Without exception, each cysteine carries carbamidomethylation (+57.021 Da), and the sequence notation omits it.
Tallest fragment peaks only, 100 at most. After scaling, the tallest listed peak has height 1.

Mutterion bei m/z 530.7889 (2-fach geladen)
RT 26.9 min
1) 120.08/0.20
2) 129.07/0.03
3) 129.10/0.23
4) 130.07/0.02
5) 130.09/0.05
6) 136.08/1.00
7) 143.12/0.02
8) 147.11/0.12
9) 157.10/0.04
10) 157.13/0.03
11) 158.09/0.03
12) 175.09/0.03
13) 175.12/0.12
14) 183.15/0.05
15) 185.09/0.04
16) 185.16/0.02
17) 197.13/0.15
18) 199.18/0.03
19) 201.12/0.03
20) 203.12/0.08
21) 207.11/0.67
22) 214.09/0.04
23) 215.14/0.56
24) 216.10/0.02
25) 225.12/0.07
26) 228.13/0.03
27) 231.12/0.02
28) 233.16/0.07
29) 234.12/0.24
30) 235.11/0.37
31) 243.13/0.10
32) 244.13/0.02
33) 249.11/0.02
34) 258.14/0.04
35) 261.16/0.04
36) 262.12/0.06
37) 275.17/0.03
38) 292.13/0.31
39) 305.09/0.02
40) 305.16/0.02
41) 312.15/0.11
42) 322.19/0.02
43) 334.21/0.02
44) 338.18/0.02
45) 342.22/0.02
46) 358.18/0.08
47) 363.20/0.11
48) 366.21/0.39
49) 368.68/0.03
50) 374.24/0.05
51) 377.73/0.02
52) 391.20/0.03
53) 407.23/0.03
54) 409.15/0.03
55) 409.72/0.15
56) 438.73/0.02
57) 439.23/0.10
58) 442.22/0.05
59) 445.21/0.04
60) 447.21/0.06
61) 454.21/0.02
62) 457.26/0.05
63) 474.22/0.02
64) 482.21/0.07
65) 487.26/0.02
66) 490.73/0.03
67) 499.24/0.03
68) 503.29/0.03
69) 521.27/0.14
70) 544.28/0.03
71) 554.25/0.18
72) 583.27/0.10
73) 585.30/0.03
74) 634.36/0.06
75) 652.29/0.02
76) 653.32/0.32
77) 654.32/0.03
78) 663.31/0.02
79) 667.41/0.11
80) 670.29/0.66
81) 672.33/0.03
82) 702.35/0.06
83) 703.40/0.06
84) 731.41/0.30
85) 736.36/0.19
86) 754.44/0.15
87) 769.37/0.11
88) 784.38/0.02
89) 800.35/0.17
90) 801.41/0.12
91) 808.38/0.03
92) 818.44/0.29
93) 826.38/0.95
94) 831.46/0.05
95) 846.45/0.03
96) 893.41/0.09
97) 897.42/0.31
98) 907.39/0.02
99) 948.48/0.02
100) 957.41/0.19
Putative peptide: EISPIM[+15.9949]VQK, 99%
Molecular formula: C46H81N11O15S
Monoisotopic mass: 1059.5634 Da
Mass error: -0.2 ppm
Explained intensity: 28%
Protein's organism: Caenorhabditis elegans
Stretches of unproven order: E1-I2
Ions assigned:
y1-H2O: 129.10
y1-NH3: 130.09
y1: 147.11
a2: 215.14
b2-H2O: 225.12
b2: 243.13
y2-NH3: 258.14
y2: 275.17
b3-H2O: 312.15
y6-CH4SO++: 334.21
int. PIM[+15.9949]: 358.18
y6++: 366.21
y3: 374.24
y7++: 409.72
int. SPIM[+15.9949]: 445.21
y8-H2O++: 457.26
y4: 521.27
y5: 634.36
y6-CH4SO: 667.41
y6: 731.41
y7-CH4SO: 754.44
y7-NH3: 801.41
y7: 818.44

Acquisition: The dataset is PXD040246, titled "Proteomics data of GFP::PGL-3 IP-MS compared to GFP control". Source species: Caenorhabditis elegans. Protease used: trypsin. The fragmentation method was HCD, and the measurements were made on Orbitrap Exploris 480.